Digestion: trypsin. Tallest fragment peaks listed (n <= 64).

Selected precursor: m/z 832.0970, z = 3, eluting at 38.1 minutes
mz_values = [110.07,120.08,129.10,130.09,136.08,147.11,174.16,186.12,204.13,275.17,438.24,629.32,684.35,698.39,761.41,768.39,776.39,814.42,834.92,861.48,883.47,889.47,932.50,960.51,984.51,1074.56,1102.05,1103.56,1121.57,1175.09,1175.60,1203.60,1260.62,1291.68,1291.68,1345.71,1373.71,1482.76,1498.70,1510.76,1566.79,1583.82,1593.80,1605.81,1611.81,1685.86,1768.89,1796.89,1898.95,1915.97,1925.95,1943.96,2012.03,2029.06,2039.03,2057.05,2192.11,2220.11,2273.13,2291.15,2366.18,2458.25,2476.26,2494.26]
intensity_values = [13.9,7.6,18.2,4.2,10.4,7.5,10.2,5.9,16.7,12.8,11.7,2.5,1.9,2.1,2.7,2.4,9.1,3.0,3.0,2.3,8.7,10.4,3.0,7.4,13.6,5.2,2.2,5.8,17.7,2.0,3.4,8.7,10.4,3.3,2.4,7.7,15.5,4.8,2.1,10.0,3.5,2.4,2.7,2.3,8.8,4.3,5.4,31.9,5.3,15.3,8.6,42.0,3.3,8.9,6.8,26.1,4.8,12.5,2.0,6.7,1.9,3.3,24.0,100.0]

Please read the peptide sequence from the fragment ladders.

Neutral mass 2493.269 Da (precursor m/z 832.0970, 3+).

y series (read from the C-terminus; start 19.018, water plus a proton):
y1 147.11: +128.09 = K
y2 204.13: +57.02 = G
y3 275.17: +71.04 = A
y4 438.24: +163.07 = Y
y6 698.39: +260.15 = a gap that could be F + L/I
y8 883.47: +185.08 = a gap that could be A + N, or G + Q
y9 984.51: +101.04 = T
y10 1121.57: +137.06 = H
y12 1291.68: +170.11 = a gap that could be A + V, or G + L/I
y(n) 1605.81: +314.13 = a gap that could be Q + W
From the last y ion to the intact peptide (MH+): 888.47 = a gap of unknown composition

For the b series, read from the N-terminus and start from a proton (1.007):
b(n) 629.32: +628.31 = a gap of unknown composition
b(n) 776.39: +147.07 = F
b(n) 889.47: +113.08 = L/I
b(n) 960.51: +71.04 = A
b(n) 1074.56: +114.05 = N
b(n) 1203.60: +129.04 = E
b(n) 1260.62: +57.02 = G
b(n) 1373.71: +113.09 = L/I
b(n) 1510.76: +137.05 = H
b(n) 1611.81: +101.05 = T
b(n) 1796.89: +185.08 = a gap that could be A + N, or G + Q
b(n) 1943.96: +147.07 = F
b(n) 2057.05: +113.09 = L/I
b(n) 2220.11: +163.06 = Y
b(n) 2291.15: +71.04 = A
Mass difference, last b ion to MH+ minus H2O: 185.12 = a gap that could be G + K

What the steps support is <gap 628.31>FLANEGLHT<gap 185.08>FLYAGK; they leave the rest open. L is written for L/I.

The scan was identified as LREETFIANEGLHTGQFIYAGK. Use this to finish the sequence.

- LREET: calculated 628.318, observed 628.31
- GQ: calculated 185.080, observed 185.08
Total: 2493.265 Da calculated, 2493.269 Da from the precursor.

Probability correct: 99%
What each peak is:
  2494.26 p
  1943.96 b17
  1796.89 b16
  2057.05 b18
  129.10 y1-H2O
  1121.57 y10
  204.13 y2
  1373.71 b12
  1915.97 a17
  110.07 imm H
  984.51 y9
  275.17 y3
  2220.11 b19
  438.24 y4
  1260.62 b11
  136.08 imm Y
  889.47 b7
  1510.76 b13
  776.39 b6
  2029.06 a18
  1611.81 b14
  883.47 y8
  1203.60 b10
  1925.95 b17-H2O
  1345.71 a12
  120.08 imm F
  147.11 y1
  960.51 b8
  2039.03 b18-H2O
  2291.15 b20
  1103.56 y10-H2O
  1768.89 a16
  1074.56 b9
  2192.11 a19
  1482.76 a13
  130.09 y1-NH3
  1291.68 y12
  834.92 b15++
  1593.80 b14-H2O
  629.32 b5
  1583.82 a14
  1605.81 y15
  861.48 a7
  1102.05 b19-NH3++
  698.39 y6
  2273.13 b20-H2O